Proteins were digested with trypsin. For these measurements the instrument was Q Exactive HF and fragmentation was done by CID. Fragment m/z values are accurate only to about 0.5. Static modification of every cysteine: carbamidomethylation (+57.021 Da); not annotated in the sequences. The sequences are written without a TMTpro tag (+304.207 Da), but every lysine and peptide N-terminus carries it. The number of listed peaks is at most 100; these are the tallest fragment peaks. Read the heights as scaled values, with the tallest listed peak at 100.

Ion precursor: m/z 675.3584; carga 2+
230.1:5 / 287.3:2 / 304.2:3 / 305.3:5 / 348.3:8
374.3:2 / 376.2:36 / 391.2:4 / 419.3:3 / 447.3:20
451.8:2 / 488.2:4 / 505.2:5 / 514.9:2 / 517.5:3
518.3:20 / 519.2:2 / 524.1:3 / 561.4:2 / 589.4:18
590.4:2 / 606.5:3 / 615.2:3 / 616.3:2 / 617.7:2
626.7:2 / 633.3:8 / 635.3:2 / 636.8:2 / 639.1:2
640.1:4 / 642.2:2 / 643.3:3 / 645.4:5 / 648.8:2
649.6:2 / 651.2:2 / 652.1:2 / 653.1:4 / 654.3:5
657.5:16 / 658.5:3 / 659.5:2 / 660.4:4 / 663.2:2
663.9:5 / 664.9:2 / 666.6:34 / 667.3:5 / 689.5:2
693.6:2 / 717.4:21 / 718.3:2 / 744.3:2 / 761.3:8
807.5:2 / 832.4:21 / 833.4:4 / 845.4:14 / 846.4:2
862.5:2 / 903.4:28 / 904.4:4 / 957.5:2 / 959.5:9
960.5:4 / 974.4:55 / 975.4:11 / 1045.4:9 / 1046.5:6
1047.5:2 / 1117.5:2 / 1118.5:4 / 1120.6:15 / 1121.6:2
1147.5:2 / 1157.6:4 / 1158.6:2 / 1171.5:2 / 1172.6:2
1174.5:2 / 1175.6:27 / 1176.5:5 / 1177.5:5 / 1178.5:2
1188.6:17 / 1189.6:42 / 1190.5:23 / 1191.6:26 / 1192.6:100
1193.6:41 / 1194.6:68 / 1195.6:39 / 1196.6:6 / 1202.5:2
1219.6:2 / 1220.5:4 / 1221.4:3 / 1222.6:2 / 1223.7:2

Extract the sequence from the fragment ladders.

Precursor neutral mass is 1348.702 Da (m/z 675.3584, charge state 2+).

y ions read from the C-terminal end; the starting point is water plus a proton (19.018):
y2 304.2: +285.2 = a gap, perhaps E + R, or V + W
y3 391.2: +87.0 = S
y4 505.2: +114.0 = N
y5 633.3: +128.1 = Q
y6 761.3: +128.0 = Q
y7 832.4: +71.1 = A
y8 903.4: +71.0 = A
y9 974.4: +71.0 = A
Difference between MH+ and the last y ion: 375.3 = A with the terminal +304.21

b series, N-terminal end first, starting from the mass of a proton (1.007):
b1 376.2: +375.2 = A with the terminal +304.21
b2 447.3: +71.1 = A
b3 518.3: +71.0 = A
b4 589.4: +71.1 = A
b5 717.4: +128.0 = Q
b6 845.4: +128.0 = Q
b7 959.5: +114.1 = N
b9 1175.6: +216.1 = a gap, perhaps D + T, or E + S
From the last b ion to the whole peptide (MH+ - H2O): 156.1 = R

Across the two ladders, b 1175.6 to the complement of y 304.2: 129.1 = E

Peptide matched to the spectrum: AAAAQQNSER, computed mass 1348.702 Da.

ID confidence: confident, 99%
What each peak is:
  974.4 y9
  376.2 b1
  666.6 prec-18(2+)
  903.4 y8
  1175.6 b9
  717.4 b5
  832.4 y7
  447.3 b2
  518.3 b3
  589.4 b4
  845.4 b6
  975.4 y9 iso1
  959.5 b7
  348.3 a1
  761.3 y6
  633.3 y5
  505.2 y4
  1176.5 b9 iso1
  833.4 y7 iso1
  904.4 y8 iso1
  391.2 y3
  1157.6 b9-18
  960.5 b7 iso1
  419.3 a2
  304.2 y2
  615.2 y5-18
  519.2 b3 iso1
  590.4 b4 iso1
  718.3 b5 iso1
  846.4 b6 iso1